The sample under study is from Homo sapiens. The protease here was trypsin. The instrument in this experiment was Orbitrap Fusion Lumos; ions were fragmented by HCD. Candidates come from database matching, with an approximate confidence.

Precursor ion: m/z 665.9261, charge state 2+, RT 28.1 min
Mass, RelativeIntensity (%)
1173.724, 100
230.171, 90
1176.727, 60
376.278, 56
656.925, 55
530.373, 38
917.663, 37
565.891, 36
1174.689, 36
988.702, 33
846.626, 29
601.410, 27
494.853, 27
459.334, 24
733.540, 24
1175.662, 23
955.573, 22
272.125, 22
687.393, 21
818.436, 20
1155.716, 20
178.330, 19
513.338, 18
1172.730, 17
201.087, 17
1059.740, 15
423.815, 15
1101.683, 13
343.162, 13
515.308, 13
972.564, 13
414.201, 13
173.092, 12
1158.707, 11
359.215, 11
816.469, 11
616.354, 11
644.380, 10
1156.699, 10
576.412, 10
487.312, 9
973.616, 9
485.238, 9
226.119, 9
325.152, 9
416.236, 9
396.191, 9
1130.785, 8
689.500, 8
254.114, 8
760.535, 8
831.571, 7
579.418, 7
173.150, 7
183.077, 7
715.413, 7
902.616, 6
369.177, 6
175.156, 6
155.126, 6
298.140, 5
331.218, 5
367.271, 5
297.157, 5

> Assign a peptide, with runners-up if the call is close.
EAAAAALK(tmt)K(tmt), probability 0.99

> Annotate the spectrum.
cleaved tag 230.171
y1 376.278
precursor-18^2 656.925
y6^2 530.373
y4 917.663
y7^2 565.891
y5 988.702
y3 846.626
y8^2 601.410
y5^2 494.853
y4^2 459.334
y2 733.540
b8 955.573
b3 272.125
b2 201.087
y6 1059.740
b4 343.162
b5 414.201
a2 173.092
b6 485.238
b4-18 325.152
b5-18 396.191
y7 1130.785
b3-18 254.114
b2-18 183.077

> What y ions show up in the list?
y1, y2, y3, y4, y5, y6, y7 and y8.

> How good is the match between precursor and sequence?
From the calculated m/z, 665.9266, an error of -0.7 ppm follows.

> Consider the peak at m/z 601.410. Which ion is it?
m/z 601.410 is due to y8^2, that is, the last 8 residues (AAAAALKK), charge 2+.

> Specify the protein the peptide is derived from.
NAD(P)H dehydrogenase [quinone] 1 (NQO1, P15559), residues 24 to 32.